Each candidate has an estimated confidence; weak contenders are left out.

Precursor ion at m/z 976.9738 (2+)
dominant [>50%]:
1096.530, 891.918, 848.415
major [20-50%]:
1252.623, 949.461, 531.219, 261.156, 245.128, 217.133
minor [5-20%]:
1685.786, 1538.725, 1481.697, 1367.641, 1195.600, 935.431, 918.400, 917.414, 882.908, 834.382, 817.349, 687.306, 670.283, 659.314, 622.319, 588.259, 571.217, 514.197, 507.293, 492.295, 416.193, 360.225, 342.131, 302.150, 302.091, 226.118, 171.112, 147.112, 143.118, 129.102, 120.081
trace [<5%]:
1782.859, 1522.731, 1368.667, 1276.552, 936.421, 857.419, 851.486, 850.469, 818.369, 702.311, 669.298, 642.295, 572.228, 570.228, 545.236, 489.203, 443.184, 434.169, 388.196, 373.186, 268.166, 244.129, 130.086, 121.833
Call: AVPFGNDGVFTPEDFVNK 99%
PTMs: none
Chemical formula: C90H129N21O28
Theoretical neutral mass: 1951.9316 Da
Precursor error: +0.7 ppm
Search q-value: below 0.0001
Protein's organism: Liquorilactobacillus hordei
Observed mass: 1951.933 Da
Order taken from the database: A1-V2, P12-E13
Peak labels:
- 891.918: y16(2+)
- 848.415: y7
- 1096.530: y9
- 531.219: internal PFGND
- 261.156: y2
- 949.461: y8
- 217.133: internal PF-28
- 1252.623: y11
- 245.128: internal PF
- 507.293: y4
- 416.193: internal PFGN
- 1538.725: y14
- 129.102: y1-18
- 302.150: internal PFG
- 143.118: a2
- 360.225: y3
- 882.908: y16-18(2+)
- 622.319: y5
- 1367.641: y12
- 147.112: y1
- 120.081: imm(F)
- 1195.600: y10
- 171.112: b2
- 834.382: y15-18(2+)
- 1481.697: y13
- 342.131: internal PED
- 1685.786: y15
- 268.166: b3
- 857.419: b9
- 130.086: y1-17
- 702.311: internal PEDFVN
- 434.169: internal FGND
- 1782.859: y16
- 244.129: y2-17

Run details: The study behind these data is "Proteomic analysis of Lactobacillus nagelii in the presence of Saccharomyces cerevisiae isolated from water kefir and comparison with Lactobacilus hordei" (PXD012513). Sample conditions: organism: Liquorilactobacillus hordei; strain: TMW 1.1822; material: whole culture cells; treatment: none (single culture); time: 10 hour; medium: water kefir medium. Digestion: trypsin. How were the spectra acquired? On Q Exactive HF, using HCD.